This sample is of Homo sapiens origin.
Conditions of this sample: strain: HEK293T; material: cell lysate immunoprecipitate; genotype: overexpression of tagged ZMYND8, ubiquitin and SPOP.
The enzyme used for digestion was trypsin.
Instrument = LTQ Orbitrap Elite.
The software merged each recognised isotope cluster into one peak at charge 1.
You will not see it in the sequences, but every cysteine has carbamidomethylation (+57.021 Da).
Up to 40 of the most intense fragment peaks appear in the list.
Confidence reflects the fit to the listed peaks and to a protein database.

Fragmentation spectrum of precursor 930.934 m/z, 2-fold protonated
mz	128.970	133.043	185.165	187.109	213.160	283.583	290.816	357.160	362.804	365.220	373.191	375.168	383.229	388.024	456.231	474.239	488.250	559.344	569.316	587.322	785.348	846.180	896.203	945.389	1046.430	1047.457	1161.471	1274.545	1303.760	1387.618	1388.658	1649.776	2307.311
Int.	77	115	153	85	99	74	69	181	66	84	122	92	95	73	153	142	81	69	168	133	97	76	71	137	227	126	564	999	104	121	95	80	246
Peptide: LVCTILDTCGQYFDR
How sure: firm, 99%
PTMs: only the fixed ones
Molecular formula: C80H125N21O26S2
Calculated mass: 1859.8546 Da
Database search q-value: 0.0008
From protein: Regulator of nonsense transcripts 2 (UPF2, Q9HAU5)
Species: Homo sapiens
Neutral mass: 1859.853 Da
Residues whose order the peaks leave open: L1-V2, G10-R15
Identified fragments:
m/z 133.043: C(cam) immonium
m/z 185.165: a2
m/z 213.160: b2
m/z 357.160: int(CTI-H2O)
m/z 373.191: b3
m/z 375.168: int(CTI)
m/z 456.231: b4-H2O
m/z 474.239: b4
m/z 488.250: int(CTIL)
m/z 569.316: b5-H2O
m/z 587.322: b5
m/z 785.348: y6
m/z 945.389: y7
m/z 1046.430: y8
m/z 1161.471: y9
m/z 1274.545: y10
m/z 1387.618: y11